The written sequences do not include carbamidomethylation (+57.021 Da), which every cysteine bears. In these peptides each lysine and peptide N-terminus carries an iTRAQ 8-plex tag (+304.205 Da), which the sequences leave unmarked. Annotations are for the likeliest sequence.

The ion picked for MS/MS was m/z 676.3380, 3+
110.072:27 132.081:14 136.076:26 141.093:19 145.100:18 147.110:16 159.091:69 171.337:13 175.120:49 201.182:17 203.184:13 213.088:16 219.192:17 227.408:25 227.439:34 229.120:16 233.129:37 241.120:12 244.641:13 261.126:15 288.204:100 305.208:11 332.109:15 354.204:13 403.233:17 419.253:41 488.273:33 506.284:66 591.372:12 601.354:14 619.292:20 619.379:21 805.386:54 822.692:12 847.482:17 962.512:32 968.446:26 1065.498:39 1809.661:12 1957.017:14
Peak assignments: y1 175.12, y2 288.20, y3 403.23, y5 619.29, y6 805.39, y7 968.45, y8 1065.50, b1 419.25, b2 506.28, b3 619.38, b5 847.48, b6 962.51, b2-H2O 488.27, b3-H2O 601.35, a3 591.37, internal-DP 213.09, internal-LD 229.12, internal-PY-CO 233.13, internal-PY 261.13, internal-SED 332.11, immonium Y 136.08, immonium W 159.09
Top candidate: NSLLDDPYWSEDLR
Confidence in the match: very high
Next best: -
Mods: only the fixed ones
Elemental formula: C83[13C]7H135N22[15N]O30
Monoisotopic mass: 2025.9950 Da
Error: -1.4 ppm
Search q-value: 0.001
Order not shown by the fragments: L4-D5, S10-E11

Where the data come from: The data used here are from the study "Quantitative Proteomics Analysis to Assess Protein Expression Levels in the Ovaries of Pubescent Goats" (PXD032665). Source organism: Capra hircus. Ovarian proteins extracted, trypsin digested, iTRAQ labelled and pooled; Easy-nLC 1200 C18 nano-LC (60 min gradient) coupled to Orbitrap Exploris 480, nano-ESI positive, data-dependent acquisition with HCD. The sample: strain: Anhui white goat; material: ovary; itraq mix: prepubertal and pubertal ovaries. Proteins were cut into peptides with trypsin.